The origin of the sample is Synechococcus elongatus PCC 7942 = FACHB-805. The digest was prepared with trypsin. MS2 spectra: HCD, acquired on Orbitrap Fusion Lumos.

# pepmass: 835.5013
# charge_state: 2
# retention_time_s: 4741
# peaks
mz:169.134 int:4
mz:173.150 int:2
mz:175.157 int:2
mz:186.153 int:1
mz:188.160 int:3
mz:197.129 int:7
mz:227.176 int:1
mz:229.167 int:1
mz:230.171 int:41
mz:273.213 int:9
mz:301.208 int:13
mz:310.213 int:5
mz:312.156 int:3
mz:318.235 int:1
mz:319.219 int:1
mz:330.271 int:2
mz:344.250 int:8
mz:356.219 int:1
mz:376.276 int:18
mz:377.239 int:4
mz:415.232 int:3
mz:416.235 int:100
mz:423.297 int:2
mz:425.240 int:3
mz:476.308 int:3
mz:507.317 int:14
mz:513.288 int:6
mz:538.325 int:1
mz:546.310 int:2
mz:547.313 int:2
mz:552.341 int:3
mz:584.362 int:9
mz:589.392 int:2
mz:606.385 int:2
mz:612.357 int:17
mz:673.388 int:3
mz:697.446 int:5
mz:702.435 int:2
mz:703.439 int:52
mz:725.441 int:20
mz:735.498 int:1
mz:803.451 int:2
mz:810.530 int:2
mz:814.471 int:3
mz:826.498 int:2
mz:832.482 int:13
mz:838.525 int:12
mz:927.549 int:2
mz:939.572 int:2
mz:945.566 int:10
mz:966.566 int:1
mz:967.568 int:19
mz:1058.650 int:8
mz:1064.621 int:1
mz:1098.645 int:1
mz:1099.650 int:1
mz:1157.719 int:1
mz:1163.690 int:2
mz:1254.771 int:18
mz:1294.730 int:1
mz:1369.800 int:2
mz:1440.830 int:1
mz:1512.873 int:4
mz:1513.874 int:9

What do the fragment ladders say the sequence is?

A neutral mass of 1668.988 Da follows from the precursor at m/z 835.5013 with charge 2+.

y ions read from the C-terminal end; the starting point is water plus a proton (19.018):
y1 376.276: +357.258 = K(+229.16)
y2 507.317: +131.041 = M
y3 606.385: +99.068 = V
y4 703.439: +97.054 = P
y5 832.482: +129.043 = E
y6 945.566: +113.084 = L/I
y7 1058.650: +113.084 = L/I
y8 1157.719: +99.069 = V
y9 1254.771: +97.052 = P
y10 1369.800: +115.029 = D
Going from the last y ion to the whole peptide (MH+): 300.20 = A with the terminal +229.16

Stepping through the b ions from the N-terminus, beginning from a proton (1.007):
b1 301.208: +300.201 = A with the terminal +229.16
b2 416.235: +115.027 = D
b3 513.288: +97.053 = P
b4 612.357: +99.069 = V
b5 725.441: +113.084 = L/I
b6 838.525: +113.084 = L/I
b7 967.568: +129.043 = E
b8 1064.621: +97.053 = P
b9 1163.690: +99.069 = V
b10 1294.730: +131.040 = M
(MH+ - H2O) less the final b ion: 357.25 = K(+229.16)

Sequence matched: (tmt)-ADPVLLEPVMK(tmt) (theoretical mass 1668.989 Da). The mass differences alone cannot distinguish L from I.

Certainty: very high
Ion assignments: y1 (376.276), y2 (507.317), y3 (606.385), y4 (703.439), y5 (832.482), y6 (945.566), y7 (1058.650), y8 (1157.719), y9 (1254.771), y10 (1369.800), b1 (301.208), b2 (416.235), b3 (513.288), b4 (612.357), b5 (725.441), b6 (838.525), b7 (967.568), b8 (1064.621), b9 (1163.690), b10 (1294.730), y5-H2O (814.471), y6-H2O (927.549), a1 (273.213), a4 (584.362), a5 (697.446), a6 (810.530), a7 (939.572), parent-H2O(2+) (826.498), internal-PV-CO (169.134), internal-PV (197.129), internal-LL (227.176), internal-PVL (310.213), internal-DPV (312.156), internal-LLE (356.219), internal-PVLL (423.297), internal-DPVL (425.240), internal-PVLLE (552.341), intact tag (230.171)